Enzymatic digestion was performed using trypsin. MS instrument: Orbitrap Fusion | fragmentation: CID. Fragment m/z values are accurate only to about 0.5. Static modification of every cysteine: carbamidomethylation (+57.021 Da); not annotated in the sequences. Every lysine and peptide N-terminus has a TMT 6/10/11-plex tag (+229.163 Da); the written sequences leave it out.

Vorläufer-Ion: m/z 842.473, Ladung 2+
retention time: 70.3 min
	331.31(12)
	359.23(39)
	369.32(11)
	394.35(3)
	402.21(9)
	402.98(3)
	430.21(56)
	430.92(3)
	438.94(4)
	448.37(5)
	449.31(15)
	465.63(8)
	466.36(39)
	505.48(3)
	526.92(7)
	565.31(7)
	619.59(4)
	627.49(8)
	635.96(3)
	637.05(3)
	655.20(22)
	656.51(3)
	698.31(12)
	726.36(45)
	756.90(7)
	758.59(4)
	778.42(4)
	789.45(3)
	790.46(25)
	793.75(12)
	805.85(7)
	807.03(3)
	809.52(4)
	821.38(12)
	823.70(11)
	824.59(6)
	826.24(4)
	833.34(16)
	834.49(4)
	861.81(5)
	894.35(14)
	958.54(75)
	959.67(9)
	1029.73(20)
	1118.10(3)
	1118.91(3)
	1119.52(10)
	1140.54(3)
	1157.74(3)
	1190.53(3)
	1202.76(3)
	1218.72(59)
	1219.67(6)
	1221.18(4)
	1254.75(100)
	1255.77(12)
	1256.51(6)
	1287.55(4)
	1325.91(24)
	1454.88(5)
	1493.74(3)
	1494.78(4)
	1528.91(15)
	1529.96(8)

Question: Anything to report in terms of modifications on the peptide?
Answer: None.

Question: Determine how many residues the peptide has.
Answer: It has 14 residues.

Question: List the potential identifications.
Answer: EAPQAPAPQVPPPR (0.99)

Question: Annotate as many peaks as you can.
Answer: a1+ (331.31); b1+ (359.23); y3+ (369.32); a2+ (402.21); b2+ (430.21); y4-H2O+ (448.37); y4-NH3+ (449.31); y4+ (466.36); y5+ (565.31); a4+ (627.49); b4+ (655.20); a5+ (698.31); b5+ (726.36); y7+ (790.46); b6+ (823.70); b6+ 13C (824.59); precursor-H2O++ (833.34); b7+ (894.35); y9+ (958.54); y9+ 13C (959.67); y10+ (1029.73); b9+ (1119.52); y11-NH3+ (1140.54); y11+ (1157.74); b10+ (1218.72); b10+ 13C (1219.67); y12+ (1254.75); y12+ 13C (1255.77); y13+ (1325.91)

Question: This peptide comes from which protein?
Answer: Sm protein F (PAPYR_9270, A0ABQ8U8R7), residues 84 to 97.

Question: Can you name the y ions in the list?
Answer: y3, y4, y5, y7, y9, y10, y11, y12 and y13.

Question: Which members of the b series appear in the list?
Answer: b1, b2, b4, b5, b6, b7, b9 and b10.

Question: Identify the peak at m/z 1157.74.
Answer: m/z: 1157.74 | Ion: y11+ | Description: the last 11 residues (QAPAPQVPPPR), charge 1+